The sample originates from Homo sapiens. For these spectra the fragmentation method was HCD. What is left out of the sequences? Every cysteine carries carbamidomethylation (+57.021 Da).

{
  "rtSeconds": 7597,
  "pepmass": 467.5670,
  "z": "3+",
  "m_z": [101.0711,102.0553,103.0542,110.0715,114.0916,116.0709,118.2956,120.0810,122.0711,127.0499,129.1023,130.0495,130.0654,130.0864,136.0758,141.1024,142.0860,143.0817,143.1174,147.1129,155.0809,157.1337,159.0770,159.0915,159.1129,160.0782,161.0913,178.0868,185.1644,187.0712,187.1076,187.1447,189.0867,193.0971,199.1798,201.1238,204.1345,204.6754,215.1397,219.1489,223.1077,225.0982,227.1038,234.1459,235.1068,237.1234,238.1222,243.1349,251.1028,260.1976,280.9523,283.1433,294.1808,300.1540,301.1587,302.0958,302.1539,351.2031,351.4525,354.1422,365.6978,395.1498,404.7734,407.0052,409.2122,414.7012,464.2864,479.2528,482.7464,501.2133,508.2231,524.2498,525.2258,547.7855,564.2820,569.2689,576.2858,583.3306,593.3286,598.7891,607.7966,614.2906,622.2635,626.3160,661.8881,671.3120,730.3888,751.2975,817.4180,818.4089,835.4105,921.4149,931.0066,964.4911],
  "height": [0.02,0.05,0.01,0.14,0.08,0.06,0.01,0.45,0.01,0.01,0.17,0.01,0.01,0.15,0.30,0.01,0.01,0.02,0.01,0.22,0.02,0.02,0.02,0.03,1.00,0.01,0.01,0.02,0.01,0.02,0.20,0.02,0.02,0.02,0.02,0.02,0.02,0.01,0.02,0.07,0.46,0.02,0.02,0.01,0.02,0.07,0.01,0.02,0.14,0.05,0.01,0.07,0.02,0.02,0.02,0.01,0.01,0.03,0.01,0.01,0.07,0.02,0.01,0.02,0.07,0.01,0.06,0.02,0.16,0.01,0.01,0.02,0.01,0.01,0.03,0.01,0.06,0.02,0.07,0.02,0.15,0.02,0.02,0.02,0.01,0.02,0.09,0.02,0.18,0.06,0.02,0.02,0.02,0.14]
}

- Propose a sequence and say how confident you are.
  SVSYFSHELGFK (confident, 99%)

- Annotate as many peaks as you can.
  - 159.11: a2
- 223.11: internal SY-CO
- 120.08: F immonium
- 136.08: Y immonium
- 147.11: y1
- 187.11: b2
- 817.42: y7
- 129.10: y1-H2O
- 482.75: y8 2+
- 130.09: y1-NH3
- 607.80: y10 2+
- 964.49: y8
- 251.10: internal SY
- 110.07: H immonium
- 730.39: y6
- 409.21: y7 2+
- 593.33: y5
- 365.70: y6 2+
- 464.29: y4
- 102.06: E immonium
- 351.20: y3
- 564.28: y9 2+
- 235.11: internal FS
- 225.10: internal SH
- 598.79: y10-H2O 2+
- 294.18: y2
- 215.14: internal EL-CO
- 243.13: internal EL
- 300.15: internal ELG
- 354.14: internal SHE

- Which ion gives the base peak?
  At m/z 159.1129 the ion is a2, which denotes the first 2 residues (SV), charge 1+, minus CO.

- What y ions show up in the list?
  y1, y2, y3, y4, y5, y6, y7, y8, y9 and y10.

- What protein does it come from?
  Guanylyl cyclase C (GUCY2C, P25092), residues 212 to 223.